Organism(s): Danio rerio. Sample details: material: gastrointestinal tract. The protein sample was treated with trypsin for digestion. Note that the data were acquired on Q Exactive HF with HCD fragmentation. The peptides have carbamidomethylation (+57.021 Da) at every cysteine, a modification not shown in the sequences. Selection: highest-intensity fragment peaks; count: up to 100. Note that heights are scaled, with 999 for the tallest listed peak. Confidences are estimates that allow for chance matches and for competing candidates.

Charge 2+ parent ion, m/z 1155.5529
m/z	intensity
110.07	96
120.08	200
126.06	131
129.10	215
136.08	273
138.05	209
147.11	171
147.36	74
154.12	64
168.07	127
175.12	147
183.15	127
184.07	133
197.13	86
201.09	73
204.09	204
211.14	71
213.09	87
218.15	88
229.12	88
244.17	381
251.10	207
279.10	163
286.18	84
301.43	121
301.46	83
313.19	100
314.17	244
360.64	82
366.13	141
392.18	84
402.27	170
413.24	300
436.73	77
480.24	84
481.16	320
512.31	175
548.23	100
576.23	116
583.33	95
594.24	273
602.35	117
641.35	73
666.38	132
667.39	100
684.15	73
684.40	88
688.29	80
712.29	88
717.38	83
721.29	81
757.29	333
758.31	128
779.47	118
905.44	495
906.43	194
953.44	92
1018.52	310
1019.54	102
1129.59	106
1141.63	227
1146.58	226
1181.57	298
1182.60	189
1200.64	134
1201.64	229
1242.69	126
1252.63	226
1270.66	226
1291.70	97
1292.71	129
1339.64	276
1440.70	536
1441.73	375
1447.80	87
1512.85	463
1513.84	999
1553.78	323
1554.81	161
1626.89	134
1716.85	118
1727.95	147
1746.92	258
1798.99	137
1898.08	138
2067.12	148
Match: DYSDLYITSAYIGMDAEALAK
Confidence in the match: 90%
Modified residues: none
Molecular formula: C103H156N22O36S
Calculated mass: 2309.0773 Da
Backbone bonds with an ion: 16 of 20
Protein: Regucalcin (rgn, Q6TLF6)
Protein's organism: Danio rerio
Precursor neutral mass: 2309.091 Da
Residues the ladder does not order: D1-Y2, G13-M14, A16-E17, A18-L19
Labelled peaks:
- y1, 147.11
- y2, 218.15
- y4, 402.27
- y6, 602.35
- y7, 717.38
- y9, 905.44
- y10, 1018.52
- y11, 1181.57
- y12, 1252.63
- y13, 1339.64
- y14, 1440.70
- y15, 1553.78
- y16, 1716.85
- b2, 279.10
- b3, 366.13
- b4, 481.16
- b5, 594.24
- b6, 757.29
- y1-H2O, 129.10
- b5-H2O, 576.23
- b8-H2O, 953.44
- a2, 251.10
- int. EAL, 314.17
- int. DLY, 392.18
- Y immonium, 136.08